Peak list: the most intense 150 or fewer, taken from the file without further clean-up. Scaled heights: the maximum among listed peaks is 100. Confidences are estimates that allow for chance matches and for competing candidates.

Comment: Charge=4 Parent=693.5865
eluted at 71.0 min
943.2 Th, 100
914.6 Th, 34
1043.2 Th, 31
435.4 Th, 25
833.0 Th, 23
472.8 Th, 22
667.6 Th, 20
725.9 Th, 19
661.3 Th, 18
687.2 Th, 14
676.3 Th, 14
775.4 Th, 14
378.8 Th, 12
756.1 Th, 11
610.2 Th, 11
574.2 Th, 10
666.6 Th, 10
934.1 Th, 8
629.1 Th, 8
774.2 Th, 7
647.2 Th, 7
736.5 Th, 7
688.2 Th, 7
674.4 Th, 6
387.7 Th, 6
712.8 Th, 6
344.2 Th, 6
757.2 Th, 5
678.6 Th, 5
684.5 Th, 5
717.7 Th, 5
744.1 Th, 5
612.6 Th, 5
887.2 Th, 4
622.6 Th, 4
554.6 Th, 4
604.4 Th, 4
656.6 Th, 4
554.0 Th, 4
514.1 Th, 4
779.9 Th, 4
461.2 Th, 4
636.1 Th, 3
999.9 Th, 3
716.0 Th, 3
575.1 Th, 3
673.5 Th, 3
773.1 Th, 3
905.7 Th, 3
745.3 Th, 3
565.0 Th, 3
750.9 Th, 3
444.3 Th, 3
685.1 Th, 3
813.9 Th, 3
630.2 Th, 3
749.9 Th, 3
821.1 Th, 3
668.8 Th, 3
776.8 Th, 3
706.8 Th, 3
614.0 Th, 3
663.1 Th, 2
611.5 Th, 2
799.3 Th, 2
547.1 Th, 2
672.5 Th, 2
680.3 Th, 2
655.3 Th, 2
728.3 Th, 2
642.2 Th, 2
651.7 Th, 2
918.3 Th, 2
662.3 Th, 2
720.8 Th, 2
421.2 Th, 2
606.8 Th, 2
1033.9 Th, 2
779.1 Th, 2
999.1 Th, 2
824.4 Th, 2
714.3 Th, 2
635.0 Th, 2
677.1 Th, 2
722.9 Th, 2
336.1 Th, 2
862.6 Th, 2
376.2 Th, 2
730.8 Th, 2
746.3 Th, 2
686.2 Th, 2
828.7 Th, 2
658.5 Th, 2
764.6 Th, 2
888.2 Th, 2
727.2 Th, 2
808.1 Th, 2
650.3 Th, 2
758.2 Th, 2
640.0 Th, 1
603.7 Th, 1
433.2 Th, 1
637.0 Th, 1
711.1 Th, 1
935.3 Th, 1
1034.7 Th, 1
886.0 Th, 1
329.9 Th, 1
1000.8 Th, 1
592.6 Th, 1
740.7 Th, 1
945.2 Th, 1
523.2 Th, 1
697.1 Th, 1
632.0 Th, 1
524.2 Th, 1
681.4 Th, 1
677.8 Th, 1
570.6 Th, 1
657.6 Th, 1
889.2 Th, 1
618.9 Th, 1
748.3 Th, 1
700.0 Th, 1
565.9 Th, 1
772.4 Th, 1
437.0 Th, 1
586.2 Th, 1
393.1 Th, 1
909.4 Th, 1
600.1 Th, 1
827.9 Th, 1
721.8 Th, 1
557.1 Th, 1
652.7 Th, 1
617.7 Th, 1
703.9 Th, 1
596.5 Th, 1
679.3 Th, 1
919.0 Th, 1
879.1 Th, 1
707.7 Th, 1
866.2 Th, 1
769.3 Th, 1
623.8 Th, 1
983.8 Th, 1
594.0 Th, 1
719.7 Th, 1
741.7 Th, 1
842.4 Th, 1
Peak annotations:
943.2 → y16^2
914.6 → y15^2
1043.2 → y18^2
833.0 → y14^2
472.8 → b7^2
725.9 → b11^2 or y12^2
661.3 → y11^2
687.2 → b4
775.4 → y13^2
610.2 → y15^3
574.2 → b3
666.6 → y17^3
629.1 → y16^3
688.2 → b4 isotope
461.2 → b2
636.1 → y5
575.1 → b3 isotope
565.0 → y4
637.0 → y5 isotope
565.9 → y4 isotope
Proposed peptide: (tmt)-AC(cam)LISLGYDVENDRQGDAEFNR
Match confidence: 99%
Mods: a TMT 6/10/11-plex tag on the N-terminus and carbamidomethylation on C2; Formula: C114[13C]4H184N33[15N]O41S; Calculated monoisotopic mass: 2770.3183 Da; Explained intensity: 47%; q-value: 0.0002; From protein: Alpha-actinin-4 (Actn4, P57780); Species: Mus musculus; Observed mass: 2770.317 Da

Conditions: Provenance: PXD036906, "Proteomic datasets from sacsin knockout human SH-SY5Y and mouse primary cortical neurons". The sample derives from Mus musculus. Digestion enzyme: trypsin. Tandem mass spectra were obtained by CID. Fragment tolerance: 0.5 m/z.